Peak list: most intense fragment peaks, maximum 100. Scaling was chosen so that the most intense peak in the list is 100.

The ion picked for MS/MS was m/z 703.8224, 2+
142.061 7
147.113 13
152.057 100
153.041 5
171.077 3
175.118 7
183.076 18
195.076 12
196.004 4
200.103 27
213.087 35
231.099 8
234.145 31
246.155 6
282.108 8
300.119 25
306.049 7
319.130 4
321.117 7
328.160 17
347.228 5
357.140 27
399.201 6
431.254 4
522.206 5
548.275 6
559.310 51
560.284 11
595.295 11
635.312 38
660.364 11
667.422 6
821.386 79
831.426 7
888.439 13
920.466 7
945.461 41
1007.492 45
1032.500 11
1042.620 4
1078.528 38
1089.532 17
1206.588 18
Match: [Acetyl]-STSGSGGGNTPDLSK (99%)
Modified residues: acetylation on the N-terminus
Calculated monoisotopic mass: 1405.6321 Da
Precursor error: -1.3 ppm
Matched intensity: 37%
Cleavages seen: 11 of 14
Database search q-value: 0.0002
From protein: Zinc finger protein ztf-7 (ztf-7, Q20448)
Position in protein: 2-16
Observed mass: 1405.630 Da
Stretches of unproven order: S1-T2, G8-N9, P11-D12
Fragment matches: 147.113: y1+, 234.145: y2+, 347.228: y3+, 559.310: y5+, 660.364: y6+, 831.426: y8+, 888.439: y9+, 945.461: y10+, 1032.500: y11+, 1089.532: y12+, 231.099: b2+, 213.087: b2-H2O+, 300.119: b3-H2O+, 357.140: b4-H2O+

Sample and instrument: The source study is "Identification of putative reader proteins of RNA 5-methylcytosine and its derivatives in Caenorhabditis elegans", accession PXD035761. Taxonomy: Caenorhabditis elegans. Cleaved with trypsin. The instrument in this experiment was Q Exactive. The software merged each recognised isotope cluster into one peak at charge 1.